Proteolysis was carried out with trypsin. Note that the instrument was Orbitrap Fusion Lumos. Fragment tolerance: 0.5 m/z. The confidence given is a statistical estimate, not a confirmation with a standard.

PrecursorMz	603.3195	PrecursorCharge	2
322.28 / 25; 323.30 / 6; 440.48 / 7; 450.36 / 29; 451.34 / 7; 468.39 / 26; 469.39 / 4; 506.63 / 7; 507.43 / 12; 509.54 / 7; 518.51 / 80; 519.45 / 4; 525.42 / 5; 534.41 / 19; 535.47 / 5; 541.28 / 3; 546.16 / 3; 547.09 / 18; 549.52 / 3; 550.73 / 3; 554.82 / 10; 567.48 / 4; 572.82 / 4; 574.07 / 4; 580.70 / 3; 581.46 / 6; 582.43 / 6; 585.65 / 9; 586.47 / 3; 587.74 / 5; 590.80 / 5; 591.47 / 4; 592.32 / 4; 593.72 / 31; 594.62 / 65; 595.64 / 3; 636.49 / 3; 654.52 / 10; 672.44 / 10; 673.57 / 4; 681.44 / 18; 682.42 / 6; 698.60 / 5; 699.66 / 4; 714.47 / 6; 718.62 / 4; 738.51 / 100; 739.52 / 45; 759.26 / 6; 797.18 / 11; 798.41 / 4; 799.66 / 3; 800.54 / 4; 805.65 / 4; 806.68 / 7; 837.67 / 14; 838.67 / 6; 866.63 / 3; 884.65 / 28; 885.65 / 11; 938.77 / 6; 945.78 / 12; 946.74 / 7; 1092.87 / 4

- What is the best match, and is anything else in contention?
  IGPTVGFPDFR
Confidence: firm, 99%

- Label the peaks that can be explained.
  322.28: y(2); 450.36: b(5)-H2O; 451.34: b(5)-H2O 13C; 468.39: b(5); 469.39: b(5) 13C; 507.43: b(6)-H2O; 518.51: y(9)++; 525.42: b(6); 534.41: y(4); 535.47: y(4) 13C; 547.09: y(10)++; 594.62: precursor-H2O++; 654.52: b(7)-H2O; 672.44: b(7); 673.57: b(7) 13C; 681.44: y(5); 682.42: y(5) 13C; 738.51: y(6); 739.52: y(6) 13C; 837.67: y(7); 838.67: y(7) 13C; 866.63: b(9)-H2O; 884.65: b(9); 885.65: b(9) 13C

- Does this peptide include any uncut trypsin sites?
  No, none.

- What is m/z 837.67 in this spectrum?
  m/z 837.67 represents y(7), namely the last 7 residues (VGFPDFR), charge 1+.

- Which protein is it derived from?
  Strictosidine synthase conserved region domain-containing protein (SELMODRAFT_156492, D8SLR3), residues 26 to 36.

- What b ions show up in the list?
  b5, b6, b7 and b9.